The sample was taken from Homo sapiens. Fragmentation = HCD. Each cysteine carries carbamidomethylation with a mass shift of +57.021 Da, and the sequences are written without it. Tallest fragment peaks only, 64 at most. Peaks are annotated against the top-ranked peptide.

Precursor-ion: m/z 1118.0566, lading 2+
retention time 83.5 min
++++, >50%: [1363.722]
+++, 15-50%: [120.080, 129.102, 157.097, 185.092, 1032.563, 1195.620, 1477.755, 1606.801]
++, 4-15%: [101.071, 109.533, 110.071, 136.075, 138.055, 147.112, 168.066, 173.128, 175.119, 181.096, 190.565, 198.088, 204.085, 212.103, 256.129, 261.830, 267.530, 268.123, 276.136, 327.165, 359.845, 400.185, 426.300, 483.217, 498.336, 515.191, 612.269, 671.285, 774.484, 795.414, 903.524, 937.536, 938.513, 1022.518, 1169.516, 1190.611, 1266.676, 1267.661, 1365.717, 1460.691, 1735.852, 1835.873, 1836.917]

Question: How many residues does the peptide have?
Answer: Number of residues: 19.

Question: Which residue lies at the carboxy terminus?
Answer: Leucine or isoleucine, written L/I.

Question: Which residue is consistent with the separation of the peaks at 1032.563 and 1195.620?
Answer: With a residue mass of 163.063, tyrosine (Y) matches the gap of 163.057.

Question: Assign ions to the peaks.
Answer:
101.071 imm(Q)
136.075 imm(Y)
157.097 a2
185.092 b2
212.103 int NP
268.123 b3-H2O
400.185 b4
483.217 b5-H2O
498.336 y4
612.269 b6-NH3
774.484 y6
903.524 y7
1032.563 y8
1195.620 y9
1266.676 y10
1363.722 y11
1477.755 y12
1606.801 y13
1835.873 y15

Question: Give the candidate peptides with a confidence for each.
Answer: SPTNTQENPAYEEYIRPLL - 90%

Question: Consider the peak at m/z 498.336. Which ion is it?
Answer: The peak at m/z 498.336 is the ion y4, which here means the last 4 residues (RPLL), charge 1+.

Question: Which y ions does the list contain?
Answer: y4, y6, y7, y8, y9, y10, y11, y12, y13 and y15.